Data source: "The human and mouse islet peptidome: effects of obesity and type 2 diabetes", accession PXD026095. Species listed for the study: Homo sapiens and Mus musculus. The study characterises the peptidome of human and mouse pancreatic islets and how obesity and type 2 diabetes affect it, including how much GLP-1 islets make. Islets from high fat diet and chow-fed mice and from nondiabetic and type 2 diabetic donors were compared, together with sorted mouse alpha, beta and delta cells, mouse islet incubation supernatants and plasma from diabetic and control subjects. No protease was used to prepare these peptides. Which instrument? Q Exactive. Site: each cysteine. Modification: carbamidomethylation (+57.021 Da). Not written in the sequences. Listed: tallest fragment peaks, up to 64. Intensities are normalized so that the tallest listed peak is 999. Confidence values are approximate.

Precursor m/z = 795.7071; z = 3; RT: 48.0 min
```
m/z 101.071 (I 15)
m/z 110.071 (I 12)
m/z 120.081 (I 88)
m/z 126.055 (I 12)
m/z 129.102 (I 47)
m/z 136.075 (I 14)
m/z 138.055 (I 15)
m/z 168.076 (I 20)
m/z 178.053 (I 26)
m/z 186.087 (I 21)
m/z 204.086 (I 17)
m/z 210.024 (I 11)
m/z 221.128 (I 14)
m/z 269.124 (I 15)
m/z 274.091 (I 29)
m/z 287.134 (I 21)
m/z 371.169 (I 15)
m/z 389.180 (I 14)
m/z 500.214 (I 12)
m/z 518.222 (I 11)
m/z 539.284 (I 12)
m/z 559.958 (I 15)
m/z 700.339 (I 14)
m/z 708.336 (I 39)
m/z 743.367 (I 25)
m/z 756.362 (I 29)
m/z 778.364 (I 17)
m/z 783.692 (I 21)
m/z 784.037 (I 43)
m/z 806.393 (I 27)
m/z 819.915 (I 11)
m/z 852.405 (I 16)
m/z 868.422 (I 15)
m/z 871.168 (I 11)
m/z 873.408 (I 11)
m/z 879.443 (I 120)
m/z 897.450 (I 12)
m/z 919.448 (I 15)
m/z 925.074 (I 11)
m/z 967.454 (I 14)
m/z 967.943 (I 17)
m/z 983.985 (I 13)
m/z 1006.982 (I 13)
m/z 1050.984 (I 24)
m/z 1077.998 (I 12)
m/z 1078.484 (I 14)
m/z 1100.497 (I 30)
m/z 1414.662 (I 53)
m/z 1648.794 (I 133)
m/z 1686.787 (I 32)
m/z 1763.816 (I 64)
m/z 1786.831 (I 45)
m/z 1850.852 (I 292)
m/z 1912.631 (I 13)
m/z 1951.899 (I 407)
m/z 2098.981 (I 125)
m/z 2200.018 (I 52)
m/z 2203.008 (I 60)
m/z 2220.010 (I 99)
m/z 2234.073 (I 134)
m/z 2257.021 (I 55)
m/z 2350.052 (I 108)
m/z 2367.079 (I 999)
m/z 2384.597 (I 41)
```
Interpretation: QGTFTSDYSKYLDSRRAQDF
How sure: almost certain
Alternative assignments: -
Mods: none | Molecular formula: C104H153N29O36 | Explained intensity: 46% | Cleavages seen: 10 of 19 | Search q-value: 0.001 | Measured neutral mass: 2384.099 Da | Order not shown by the fragments: S9-D13, S14-D19
Fragment assignments:
```
m/z 101.071 (I 15) <a1>
m/z 110.071 (I 12) <?>
m/z 120.081 (I 88) <imm. F>
m/z 126.055 (I 12) <?>
m/z 129.102 (I 47) <?>
m/z 136.075 (I 14) <imm. Y>
m/z 138.055 (I 15) <?>
m/z 168.076 (I 20) <b2-H2O>
m/z 178.053 (I 26) <?>
m/z 186.087 (I 21) <b2>
m/z 204.086 (I 17) <?>
m/z 210.024 (I 11) <?>
m/z 221.128 (I 14) <?>
m/z 269.124 (I 15) <b3-H2O>
m/z 274.091 (I 29) <?>
m/z 287.134 (I 21) <b3>
m/z 371.169 (I 15) <?>
m/z 389.180 (I 14) <?>
m/z 500.214 (I 12) <?>
m/z 518.222 (I 11) <b5-NH3>
m/z 539.284 (I 12) <?>
m/z 559.958 (I 15) <?>
m/z 700.339 (I 14) <?>
m/z 708.336 (I 39) <?>
m/z 743.367 (I 25) <y12 2+>
m/z 756.362 (I 29) <?>
m/z 778.364 (I 17) <?>
m/z 783.692 (I 21) <?>
m/z 784.037 (I 43) <?>
m/z 806.393 (I 27) <?>
m/z 819.915 (I 11) <?>
m/z 852.405 (I 16) <?>
m/z 868.422 (I 15) <?>
m/z 871.168 (I 11) <?>
m/z 873.408 (I 11) <y14-H2O 2+>
m/z 879.443 (I 120) <y7>
m/z 897.450 (I 12) <?>
m/z 919.448 (I 15) <?>
m/z 925.074 (I 11) <?>
m/z 967.454 (I 14) <y16-H2O 2+>
m/z 967.943 (I 17) <y16-NH3 2+>
m/z 983.985 (I 13) <?>
m/z 1006.982 (I 13) <?>
m/z 1050.984 (I 24) <?>
m/z 1077.998 (I 12) <?>
m/z 1078.484 (I 14) <?>
m/z 1100.497 (I 30) <y18 2+>
m/z 1414.662 (I 53) <?>
m/z 1648.794 (I 133) <y13>
m/z 1686.787 (I 32) <?>
m/z 1763.816 (I 64) <y14>
m/z 1786.831 (I 45) <?>
m/z 1850.852 (I 292) <y15>
m/z 1912.631 (I 13) <?>
m/z 1951.899 (I 407) <y16>
m/z 2098.981 (I 125) <y17>
m/z 2200.018 (I 52) <y18>
m/z 2203.008 (I 60) <b19-NH3>
m/z 2220.010 (I 99) <b19>
m/z 2234.073 (I 134) <?>
m/z 2257.021 (I 55) <y19>
m/z 2350.052 (I 108) <?>
m/z 2367.079 (I 999) <?>
m/z 2384.597 (I 41) <?>
```